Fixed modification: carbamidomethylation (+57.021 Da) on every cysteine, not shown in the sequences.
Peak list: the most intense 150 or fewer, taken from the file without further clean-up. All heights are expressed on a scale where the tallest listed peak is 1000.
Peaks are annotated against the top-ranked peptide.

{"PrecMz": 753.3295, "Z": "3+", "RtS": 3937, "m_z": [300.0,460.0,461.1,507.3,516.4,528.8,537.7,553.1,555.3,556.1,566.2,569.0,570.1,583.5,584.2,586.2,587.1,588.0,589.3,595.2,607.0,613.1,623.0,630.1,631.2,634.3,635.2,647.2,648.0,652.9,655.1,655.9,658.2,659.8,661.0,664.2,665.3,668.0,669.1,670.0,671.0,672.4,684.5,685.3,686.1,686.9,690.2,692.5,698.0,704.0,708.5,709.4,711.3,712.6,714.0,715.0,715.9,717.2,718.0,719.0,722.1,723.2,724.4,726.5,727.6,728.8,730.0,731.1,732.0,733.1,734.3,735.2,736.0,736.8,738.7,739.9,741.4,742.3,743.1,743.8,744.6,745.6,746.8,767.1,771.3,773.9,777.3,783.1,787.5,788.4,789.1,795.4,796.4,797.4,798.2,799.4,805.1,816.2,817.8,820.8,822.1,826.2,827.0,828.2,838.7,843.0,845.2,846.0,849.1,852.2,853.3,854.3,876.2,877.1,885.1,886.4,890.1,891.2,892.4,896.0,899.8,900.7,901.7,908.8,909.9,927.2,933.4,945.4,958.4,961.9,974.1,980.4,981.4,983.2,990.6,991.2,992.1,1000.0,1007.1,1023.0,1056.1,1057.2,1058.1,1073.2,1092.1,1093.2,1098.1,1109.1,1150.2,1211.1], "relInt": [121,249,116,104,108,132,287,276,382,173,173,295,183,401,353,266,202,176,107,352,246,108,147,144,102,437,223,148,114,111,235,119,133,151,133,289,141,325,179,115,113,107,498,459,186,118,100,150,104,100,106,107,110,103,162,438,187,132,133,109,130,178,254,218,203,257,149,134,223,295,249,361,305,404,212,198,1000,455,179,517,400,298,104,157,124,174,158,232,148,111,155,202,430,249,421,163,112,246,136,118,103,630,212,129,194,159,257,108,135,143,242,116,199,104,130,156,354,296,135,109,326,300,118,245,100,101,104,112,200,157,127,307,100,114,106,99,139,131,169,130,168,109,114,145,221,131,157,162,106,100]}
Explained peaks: 553.1 (y4); 555.3 (y9²⁺); 584.2 (y10²⁺); 634.3 (y11²⁺); 664.2 (b5); 665.3 (b5 isotope); 798.2 (y14²⁺); 826.2 (y15²⁺); 899.8 (y16²⁺); 980.4 (y17²⁺); 1073.2 (y18²⁺)
Peptide candidates:
1) IWCFGPETTGPNM(ox)VVDMCK	weak, 55%
2) IWCFGPETTGPNMVVDM(ox)CK	weak, 40%
Same sequence; the site is what is uncertain.
Neutral mass: 2256.967 Da

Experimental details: The enzyme used for digestion was trypsin. How were the ions fragmented? By CID. Low-resolution MS/MS; allow 0.5 m/z on fragment masses.